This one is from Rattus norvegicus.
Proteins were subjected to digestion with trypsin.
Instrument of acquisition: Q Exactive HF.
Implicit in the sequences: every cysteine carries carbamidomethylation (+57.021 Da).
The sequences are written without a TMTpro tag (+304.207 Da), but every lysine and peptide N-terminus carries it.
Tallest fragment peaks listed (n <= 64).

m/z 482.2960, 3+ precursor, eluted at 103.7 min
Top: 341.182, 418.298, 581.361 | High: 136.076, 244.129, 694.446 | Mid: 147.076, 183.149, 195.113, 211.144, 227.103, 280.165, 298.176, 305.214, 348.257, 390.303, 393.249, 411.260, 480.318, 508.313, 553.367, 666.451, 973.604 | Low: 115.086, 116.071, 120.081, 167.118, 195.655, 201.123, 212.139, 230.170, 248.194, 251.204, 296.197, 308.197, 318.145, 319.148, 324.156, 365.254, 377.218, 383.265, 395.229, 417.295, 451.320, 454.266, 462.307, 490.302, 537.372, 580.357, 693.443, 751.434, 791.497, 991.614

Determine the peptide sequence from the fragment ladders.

Converting the precursor at m/z 482.2960 (3+) to neutral mass gives 1443.866 Da.

Beginning at water plus a proton (19.018), read the y ions from the C-terminus:
y1 147.076: +128.058 = Q
y2 244.129: +97.053 = P
y3 341.182: +97.053 = P
y4 454.266: +113.084 = L/I
y 751.434: +297.168 = a gap, left open
Interval from the last y ion to the full peptide (MH+): 693.44 = a gap, left open

b ions in order from the N-terminus, measured from a proton (1.007):
b1 418.298: +417.291 = L/I with the terminal +304.21
b2 581.361: +163.063 = Y
b3 694.446: +113.085 = L/I
b4 791.497: +97.051 = P
b6 991.614: +200.117 = a gap that may be L/I + S, or T + V (this step gives no order)

These singly charged ions give only part of the sequence: LYLP{200.117}LPPQ. L = Leu or Ile.

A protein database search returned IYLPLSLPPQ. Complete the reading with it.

200.117 = LS (calculated 200.116)
Calculated mass 1443.866 Da; observed 1443.866 Da.

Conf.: near certain, 99%
Fragment matches: y1 = 147.076 | y2 = 244.129 | y3 = 341.182 | y4 = 454.266 | y7 = 751.434 | b1 = 418.298 | b2 = 581.361 | b3 = 694.446 | b4 = 791.497 | b6 = 991.614 | y2-NH3 = 227.103 | y3-NH3 = 324.156 | b6-H2O = 973.604 | a1 = 390.303 | a2 = 553.367 | a3 = 666.451 | int. PP-CO = 167.118 | int. LP-CO = 183.149 | int. PP = 195.113 | int. LS = 201.123 | int. LP = 211.144 | int. PLS-H2O = 280.165 | int. PLS = 298.176 | int. LPP = 308.197 | int. SLPP = 395.229 | int. LPLS = 411.260 | int. PLSLP = 508.313 | Y immonium = 136.076 | whole tag = 305.214